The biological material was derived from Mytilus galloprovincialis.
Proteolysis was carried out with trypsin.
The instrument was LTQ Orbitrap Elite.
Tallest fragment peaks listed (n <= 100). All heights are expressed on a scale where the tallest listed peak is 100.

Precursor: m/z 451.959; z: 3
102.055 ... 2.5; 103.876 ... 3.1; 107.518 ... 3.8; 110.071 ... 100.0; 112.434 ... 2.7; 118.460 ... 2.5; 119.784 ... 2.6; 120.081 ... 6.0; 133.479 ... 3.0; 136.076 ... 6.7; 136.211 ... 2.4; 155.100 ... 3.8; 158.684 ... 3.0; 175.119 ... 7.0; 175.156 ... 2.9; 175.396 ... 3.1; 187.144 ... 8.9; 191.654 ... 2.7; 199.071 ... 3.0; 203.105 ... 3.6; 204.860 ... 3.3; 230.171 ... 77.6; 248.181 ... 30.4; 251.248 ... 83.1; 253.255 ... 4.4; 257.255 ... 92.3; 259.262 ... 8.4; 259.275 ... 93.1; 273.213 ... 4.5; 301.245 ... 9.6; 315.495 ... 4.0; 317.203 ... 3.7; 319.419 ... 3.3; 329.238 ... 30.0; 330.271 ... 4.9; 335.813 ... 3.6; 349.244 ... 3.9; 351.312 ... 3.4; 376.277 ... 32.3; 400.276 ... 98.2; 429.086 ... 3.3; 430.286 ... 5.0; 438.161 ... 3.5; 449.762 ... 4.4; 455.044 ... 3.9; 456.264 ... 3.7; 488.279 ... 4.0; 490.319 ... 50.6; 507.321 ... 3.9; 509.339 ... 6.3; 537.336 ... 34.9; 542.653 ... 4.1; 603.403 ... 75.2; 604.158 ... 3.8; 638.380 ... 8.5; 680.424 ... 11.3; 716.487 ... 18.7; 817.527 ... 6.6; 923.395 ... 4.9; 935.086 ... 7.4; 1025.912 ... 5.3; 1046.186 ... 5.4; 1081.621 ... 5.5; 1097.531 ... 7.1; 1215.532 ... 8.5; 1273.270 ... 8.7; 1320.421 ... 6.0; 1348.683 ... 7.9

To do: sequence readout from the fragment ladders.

With m/z 451.959 and charge 3+, the precursor has a neutral mass of 1352.855 Da.

Series: y; read from: C-terminus; start: water plus a proton (19.018):
y1 376.277: +357.259 = K(+229.16)
y2 490.319: +114.042 = N
y3 603.403: +113.084 = L/I
y4 716.487: +113.084 = L/I
y5 817.527: +101.040 = T
Spacing between the final y ion and MH+: 536.34 = an unresolved gap

Starting from a proton (1.007), the b series reads from the N-terminus:
b1 329.238: +328.231 = V with the terminal +229.16
b2 400.276: +71.038 = A
b3 537.336: +137.060 = H
b4 638.380: +101.044 = T

So the match is [TMT6plex]-VAHTLLNK[TMT6plex], and its mass works out to 1352.855 Da. The mass differences alone cannot distinguish L from I.

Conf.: almost certain
Identified fragments: 110.071 (imm H) | 230.171 (intact tag) | 301.245 (a(1)) | 329.238 (b(1)) | 376.277 (y(1)) | 400.276 (b(2)) | 490.319 (y(2)) | 509.339 (a(3)) | 537.336 (b(3)) | 603.403 (y(3)) | 638.380 (b(4)) | 716.487 (y(4)) | 817.527 (y(5))